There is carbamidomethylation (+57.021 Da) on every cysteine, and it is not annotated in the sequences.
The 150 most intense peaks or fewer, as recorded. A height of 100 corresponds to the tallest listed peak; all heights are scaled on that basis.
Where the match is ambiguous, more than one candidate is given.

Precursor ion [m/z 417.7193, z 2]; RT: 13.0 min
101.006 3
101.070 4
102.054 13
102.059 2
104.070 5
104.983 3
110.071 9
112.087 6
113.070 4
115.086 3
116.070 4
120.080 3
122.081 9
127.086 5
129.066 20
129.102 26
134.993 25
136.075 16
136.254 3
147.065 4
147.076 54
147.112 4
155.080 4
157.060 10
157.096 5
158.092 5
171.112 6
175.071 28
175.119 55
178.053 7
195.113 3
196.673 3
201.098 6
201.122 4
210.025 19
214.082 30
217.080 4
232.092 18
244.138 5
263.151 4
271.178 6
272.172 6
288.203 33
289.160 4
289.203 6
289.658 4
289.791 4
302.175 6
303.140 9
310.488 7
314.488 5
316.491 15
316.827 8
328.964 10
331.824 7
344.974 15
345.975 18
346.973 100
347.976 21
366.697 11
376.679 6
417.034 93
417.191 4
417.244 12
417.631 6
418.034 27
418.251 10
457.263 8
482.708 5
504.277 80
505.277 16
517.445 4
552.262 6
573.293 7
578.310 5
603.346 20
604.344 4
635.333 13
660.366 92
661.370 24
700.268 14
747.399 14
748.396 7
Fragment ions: 175.119 [y1 +R], 288.203 [y2 +I], 504.277 [y4 +SE], 603.346 [y5 +V], 302.175 [y5^2], 660.366 [y6 +G], 747.399 [y7 +S], 175.071 [b2 +SS], 232.092 [b3 +G], 158.092 [y1-NH3], 271.178 [y2-NH3], 157.060 [b2-H2O], 214.082 [b3-H2O], 147.076 [a2], 129.102 [int. GV-CO], 157.096 [int. GV], 217.080 [int. SE], 102.054 [immonium E], 112.087 [immonium R-NH3], 289.203 [y2+i], 505.277 [y4+i], 604.344 [y5+i], 661.370 [y6+i], 748.396 [y7+i]
Proposed peptides:
1) SSGVSEIR (confidence 99%)
PTMs: none | Formula: C33H59N11O14 | Theoretical neutral mass: 833.4243 Da | Precursor error: -0.3 ppm | Share of listed intensity explained: 46% | From protein: Heat shock protein beta-1 (HSPB1, P04792) | Location: 82-89 | Cleavage: one end was not made by the enzyme | Order taken from the database: S5-E6

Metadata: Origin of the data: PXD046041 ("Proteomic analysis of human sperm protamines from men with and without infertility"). The sample under study is from Homo sapiens. Experimental condition: material: sperm; extract: acid-extracted protamines, gel bands of protamine 1 and 2. Protease: trypsin. The spectra were recorded on Orbitrap Fusion Lumos.